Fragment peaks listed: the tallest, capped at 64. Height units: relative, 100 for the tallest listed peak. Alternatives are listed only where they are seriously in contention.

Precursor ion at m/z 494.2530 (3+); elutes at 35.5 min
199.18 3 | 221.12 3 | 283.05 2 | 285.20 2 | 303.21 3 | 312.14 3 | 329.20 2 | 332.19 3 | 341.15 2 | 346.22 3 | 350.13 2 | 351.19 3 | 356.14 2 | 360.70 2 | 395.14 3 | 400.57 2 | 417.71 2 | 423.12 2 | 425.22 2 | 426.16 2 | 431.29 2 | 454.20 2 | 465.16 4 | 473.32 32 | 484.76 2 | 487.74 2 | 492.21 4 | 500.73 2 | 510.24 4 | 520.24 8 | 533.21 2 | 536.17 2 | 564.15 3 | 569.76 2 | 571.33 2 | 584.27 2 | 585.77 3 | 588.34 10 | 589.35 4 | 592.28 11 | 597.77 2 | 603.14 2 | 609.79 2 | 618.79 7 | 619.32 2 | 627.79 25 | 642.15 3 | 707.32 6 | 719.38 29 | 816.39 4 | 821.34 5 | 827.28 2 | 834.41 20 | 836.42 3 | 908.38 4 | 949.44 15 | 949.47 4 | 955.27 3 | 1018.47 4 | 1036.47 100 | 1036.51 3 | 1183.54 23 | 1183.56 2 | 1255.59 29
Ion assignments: 303.21 is y2 +RK, 473.32 is y4 +GL, 588.34 is y5 +D, 719.38 is y6 +M, 834.41 is y7 +D, 417.71 is y7^2, 949.44 is y8 +D, 1036.47 is y9 +S, 1183.54 is y10 +F, 592.28 is y10^2, 627.79 is y11^2 +A, 285.20 is y2-H2O, 571.33 is y5-NH3, 351.19 is y6-H2O^2, 816.39 is y7-H2O, 1018.47 is y9-H2O, 618.79 is y11-H2O^2, 199.18 is a2, 332.19 is internal IAF, 350.13 is internal FSD, 465.16 is internal FSDD
Leading candidate: LIAFSDDMDGLRK (0.99)
Formula: C64H105N17O21S
Theoretical neutral mass: 1479.7392 Da
Bonds covered: 9 of 12
From protein: Lysine--tRNA ligase (lysS, B8GXH3)
Organism: Caulobacter vibrioides

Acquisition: Source organism: Caulobacter vibrioides NA1000. Experimental condition: strain: NA1000; material: whole cells. The proteins underwent trypsin digestion. Mass spectrometer used: timsTOF Pro.